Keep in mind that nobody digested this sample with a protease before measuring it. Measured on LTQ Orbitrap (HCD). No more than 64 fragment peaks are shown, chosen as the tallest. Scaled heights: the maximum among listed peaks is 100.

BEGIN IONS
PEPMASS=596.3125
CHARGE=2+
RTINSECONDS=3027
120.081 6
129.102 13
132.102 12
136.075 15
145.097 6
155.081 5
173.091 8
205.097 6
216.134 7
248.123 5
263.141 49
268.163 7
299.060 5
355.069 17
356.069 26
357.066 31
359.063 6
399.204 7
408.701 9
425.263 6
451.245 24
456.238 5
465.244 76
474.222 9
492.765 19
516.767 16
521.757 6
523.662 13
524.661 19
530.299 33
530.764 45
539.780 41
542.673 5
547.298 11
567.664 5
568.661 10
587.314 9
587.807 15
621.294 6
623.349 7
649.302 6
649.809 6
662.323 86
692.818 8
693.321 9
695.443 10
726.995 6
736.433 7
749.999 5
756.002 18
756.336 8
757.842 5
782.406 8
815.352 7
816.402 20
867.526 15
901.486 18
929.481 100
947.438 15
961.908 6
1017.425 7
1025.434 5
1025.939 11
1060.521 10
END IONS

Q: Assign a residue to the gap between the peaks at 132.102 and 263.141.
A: They sit 131.039 apart, and that matches methionine (M) (residue mass 131.040).

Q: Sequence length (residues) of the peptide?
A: The peptide is 10 residues long.

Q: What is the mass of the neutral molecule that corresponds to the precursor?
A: The neutral mass is 1190.610 Da, from (m/z − 1.00728) × 2.

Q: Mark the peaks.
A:
y1 +L	132.102
y2 +M	263.141
y5 +PGL	530.299
b4	547.298
b5 +D	662.323
b7 +PG	816.402
b7^2	408.701
b8 +L	929.481
b8^2	465.244
b9 +M	1060.521
b9^2	530.764
b8-H2O^2	456.238
b9-H2O^2	521.757
a8	901.486
int(PG)	155.081
int(PGL)	268.163
int(PGLM)	399.204
imm. F	120.081

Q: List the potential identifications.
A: KRFDDPGLML
Assignment confidence: confident, 99%